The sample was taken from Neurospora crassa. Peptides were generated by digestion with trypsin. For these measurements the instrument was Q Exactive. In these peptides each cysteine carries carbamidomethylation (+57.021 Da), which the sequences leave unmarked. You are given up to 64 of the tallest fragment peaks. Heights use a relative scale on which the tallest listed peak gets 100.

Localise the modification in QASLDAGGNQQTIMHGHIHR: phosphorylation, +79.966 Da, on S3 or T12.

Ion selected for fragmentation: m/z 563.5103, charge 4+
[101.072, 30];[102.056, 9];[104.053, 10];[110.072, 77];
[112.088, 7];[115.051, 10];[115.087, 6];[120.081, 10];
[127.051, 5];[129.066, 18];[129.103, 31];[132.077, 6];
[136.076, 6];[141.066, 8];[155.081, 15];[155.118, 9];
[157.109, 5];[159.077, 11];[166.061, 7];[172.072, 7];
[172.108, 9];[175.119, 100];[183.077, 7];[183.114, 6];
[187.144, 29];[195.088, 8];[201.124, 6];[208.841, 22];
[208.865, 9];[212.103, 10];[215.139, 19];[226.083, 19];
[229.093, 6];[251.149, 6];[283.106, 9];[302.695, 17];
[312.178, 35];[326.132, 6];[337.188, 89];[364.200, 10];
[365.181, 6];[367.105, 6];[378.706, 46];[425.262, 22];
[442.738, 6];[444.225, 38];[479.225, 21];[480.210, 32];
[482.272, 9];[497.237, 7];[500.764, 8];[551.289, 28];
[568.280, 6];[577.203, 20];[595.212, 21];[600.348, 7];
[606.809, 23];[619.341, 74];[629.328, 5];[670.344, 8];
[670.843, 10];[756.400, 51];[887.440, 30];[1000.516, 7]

It is S3, and not T12, that fits b3 at 367.105, y9^2 at 551.289 and b5 at 595.212. The modification is on S3: QAS(+79.97)LDAGGNQQTIMHGHIHR.

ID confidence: very high
Peak labels: 175.119 (y1) | 110.072 (imm(H)) | 619.341 (y5) | 756.400 (y6) | 378.706 (y6^2) | 444.225 (y7^2) | 312.178 (y2) | 887.440 (y7) | 101.072 (a1) | 187.144 (int TI-28) | 551.289 (y9^2) | 606.809 (y10-17^2) | 425.262 (y3) | 595.212 (b5) | 577.203 (b5-18) | 215.139 (int TI) | 129.066 (int AG) | 670.843 (y11-18^2 13C) | 115.051 (int GG) | 104.053 (imm(M)) | 172.108 (a2) | 500.764 (y8^2) | 670.344 (y11-18^2) | 195.088 (int HG) | 183.077 (b2-17) | 497.237 (b5-98) | 112.088 (imm(R-17)) | 1000.516 (y8) | 172.072 (int GN) | 251.149 (int HI) | 229.093 (int GGN) | 367.105 (b3) | 157.109 (y1-18)